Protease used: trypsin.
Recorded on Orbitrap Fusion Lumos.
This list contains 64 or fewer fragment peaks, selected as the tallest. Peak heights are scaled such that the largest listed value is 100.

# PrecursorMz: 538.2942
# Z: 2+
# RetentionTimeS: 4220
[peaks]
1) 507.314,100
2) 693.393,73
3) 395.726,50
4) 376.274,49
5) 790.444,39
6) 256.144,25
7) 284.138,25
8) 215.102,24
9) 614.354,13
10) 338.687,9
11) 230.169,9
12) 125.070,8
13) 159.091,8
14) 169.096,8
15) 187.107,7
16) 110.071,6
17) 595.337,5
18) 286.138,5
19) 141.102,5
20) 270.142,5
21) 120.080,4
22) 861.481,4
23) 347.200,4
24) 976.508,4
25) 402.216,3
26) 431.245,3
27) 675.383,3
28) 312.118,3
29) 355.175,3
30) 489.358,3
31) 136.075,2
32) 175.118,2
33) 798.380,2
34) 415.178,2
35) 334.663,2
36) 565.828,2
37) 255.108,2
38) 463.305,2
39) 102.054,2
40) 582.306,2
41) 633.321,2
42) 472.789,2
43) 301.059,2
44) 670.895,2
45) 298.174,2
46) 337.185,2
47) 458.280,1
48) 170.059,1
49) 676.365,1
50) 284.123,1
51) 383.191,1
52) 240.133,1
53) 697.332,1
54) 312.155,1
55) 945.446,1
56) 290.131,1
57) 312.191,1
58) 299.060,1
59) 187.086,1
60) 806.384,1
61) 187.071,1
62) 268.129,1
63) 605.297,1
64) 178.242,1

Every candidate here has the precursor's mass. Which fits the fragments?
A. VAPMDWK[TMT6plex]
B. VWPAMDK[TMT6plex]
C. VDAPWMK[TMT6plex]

C, peptide VDAPWMK[TMT6plex]. How many b and y ions does each candidate match? 2 for A, 6 for B and 11 for C.

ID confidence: confident, 99%
Interpreted peaks:
- y2, 507.314
- y3, 693.393
- y4^2, 395.726
- y1, 376.274
- y4, 790.444
- int PW-28, 256.144
- int PW, 284.138
- b2, 215.102
- intact tag, 230.169
- W immonium, 159.091
- int AP, 169.096
- a2, 187.107
- b3, 286.138
- int AP-28, 141.102
- y5, 861.481
- y6, 976.508
- y5^2, 431.245
- y3-18, 675.383
- int APW, 355.175
- int PWM, 415.178
- y3-17, 676.365
- int DAP, 284.123
- b4, 383.191
- int DA, 187.071
- b3-18, 268.129